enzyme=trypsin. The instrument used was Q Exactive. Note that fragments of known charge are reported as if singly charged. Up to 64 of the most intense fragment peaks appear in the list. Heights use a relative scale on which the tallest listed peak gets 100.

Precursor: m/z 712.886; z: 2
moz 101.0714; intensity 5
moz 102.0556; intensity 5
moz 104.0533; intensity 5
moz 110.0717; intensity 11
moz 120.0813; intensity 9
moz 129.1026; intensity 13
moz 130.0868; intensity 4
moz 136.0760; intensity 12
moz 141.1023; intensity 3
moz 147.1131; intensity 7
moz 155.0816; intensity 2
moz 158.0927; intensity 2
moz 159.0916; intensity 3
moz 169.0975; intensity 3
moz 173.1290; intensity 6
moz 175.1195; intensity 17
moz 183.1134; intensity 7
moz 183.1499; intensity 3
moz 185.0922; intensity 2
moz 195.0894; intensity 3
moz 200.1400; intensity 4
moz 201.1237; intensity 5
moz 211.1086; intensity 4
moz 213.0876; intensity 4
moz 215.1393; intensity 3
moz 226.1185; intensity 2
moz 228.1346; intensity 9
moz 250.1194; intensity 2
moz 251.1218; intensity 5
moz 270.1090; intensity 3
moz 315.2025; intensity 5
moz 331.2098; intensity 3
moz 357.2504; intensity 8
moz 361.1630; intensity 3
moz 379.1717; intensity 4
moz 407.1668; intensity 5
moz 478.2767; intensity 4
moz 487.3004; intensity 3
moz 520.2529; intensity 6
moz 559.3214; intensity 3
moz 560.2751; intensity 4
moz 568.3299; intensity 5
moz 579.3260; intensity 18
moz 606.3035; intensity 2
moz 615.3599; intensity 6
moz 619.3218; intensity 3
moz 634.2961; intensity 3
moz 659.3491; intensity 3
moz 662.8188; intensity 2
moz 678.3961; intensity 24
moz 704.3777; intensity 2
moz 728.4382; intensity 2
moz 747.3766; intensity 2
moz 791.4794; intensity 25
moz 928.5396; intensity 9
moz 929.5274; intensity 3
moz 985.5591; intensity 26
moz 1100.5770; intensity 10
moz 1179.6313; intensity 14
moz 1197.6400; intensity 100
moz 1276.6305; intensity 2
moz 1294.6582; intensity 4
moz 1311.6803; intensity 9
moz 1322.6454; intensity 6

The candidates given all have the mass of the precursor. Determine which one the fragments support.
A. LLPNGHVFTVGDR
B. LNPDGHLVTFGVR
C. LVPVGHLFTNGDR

Choose B, LNPDGHLVTFGVR. Matches (b and y ions) = 2 for A, 14 for B and 2 for C.

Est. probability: 99%
Annotated peaks:
110.0717,Imm-H
120.0813,Imm-F
158.0927,y1-NH3
173.1290,internal VT-CO
175.1195,y1
183.1134,internal VT-H2O
185.0922,internal PD-CO
195.0894,internal GH
200.1400,a2
201.1237,internal VT
211.1086,b2-NH3
213.0876,internal PD
228.1346,b2
270.1090,internal PDG
331.2098,y3
407.1668,internal PDGH
478.2767,y4
520.2529,internal PDGHL
579.3260,y5
606.3035,a6
619.3218,internal PDGHLV
634.2961,b6
678.3961,y6
704.3777,prec-NH3(2+)
747.3766,b7
791.4794,y7
928.5396,y8
985.5591,y9
1100.5770,y10
1179.6313,y11-H2O
1197.6400,y11
1294.6582,y12-NH3
1311.6803,y12